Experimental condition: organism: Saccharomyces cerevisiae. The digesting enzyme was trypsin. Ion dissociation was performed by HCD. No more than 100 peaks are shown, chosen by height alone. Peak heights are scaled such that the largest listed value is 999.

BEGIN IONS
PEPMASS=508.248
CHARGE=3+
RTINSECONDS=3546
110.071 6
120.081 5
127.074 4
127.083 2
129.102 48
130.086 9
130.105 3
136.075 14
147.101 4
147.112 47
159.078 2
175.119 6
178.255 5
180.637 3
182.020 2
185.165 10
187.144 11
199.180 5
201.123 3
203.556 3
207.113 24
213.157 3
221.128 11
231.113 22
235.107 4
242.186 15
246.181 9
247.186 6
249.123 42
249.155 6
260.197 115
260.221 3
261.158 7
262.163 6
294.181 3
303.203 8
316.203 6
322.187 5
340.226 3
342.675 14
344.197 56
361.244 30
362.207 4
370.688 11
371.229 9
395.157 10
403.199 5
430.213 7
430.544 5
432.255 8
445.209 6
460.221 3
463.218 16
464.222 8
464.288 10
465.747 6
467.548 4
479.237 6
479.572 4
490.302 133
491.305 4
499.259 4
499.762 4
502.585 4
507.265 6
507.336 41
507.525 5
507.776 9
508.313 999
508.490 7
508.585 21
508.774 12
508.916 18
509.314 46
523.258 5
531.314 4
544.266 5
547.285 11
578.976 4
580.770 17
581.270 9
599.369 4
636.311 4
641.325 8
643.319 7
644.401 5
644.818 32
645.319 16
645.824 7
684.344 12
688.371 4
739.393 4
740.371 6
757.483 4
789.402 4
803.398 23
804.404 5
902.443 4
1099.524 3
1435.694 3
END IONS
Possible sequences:
  SFKDDFVHDKER: 0.99
Modifications: none
Elemental formula: C67H99N19O22
Stretches of unproven order: F6-V7, K10-E11
Matched peaks:
ion	m/z
y10++	644.818
a2	207.113
y9++	580.770
y10++ isotope	645.319
y5++	342.675
y5	684.344
y4	547.285
y9++ isotope	581.270
y3	432.255
y10++ 2nd isotope	645.824
y10+++	430.213
y7++	465.747
imm. H	110.071
y1	175.119
y11+++	479.237
imm. F	120.081
y8++	523.258
y10+++ isotope	430.544
y11+++ isotope	479.572
y10-NH3++	636.311
b2	235.107
b4-H2O	460.221
y11	1435.694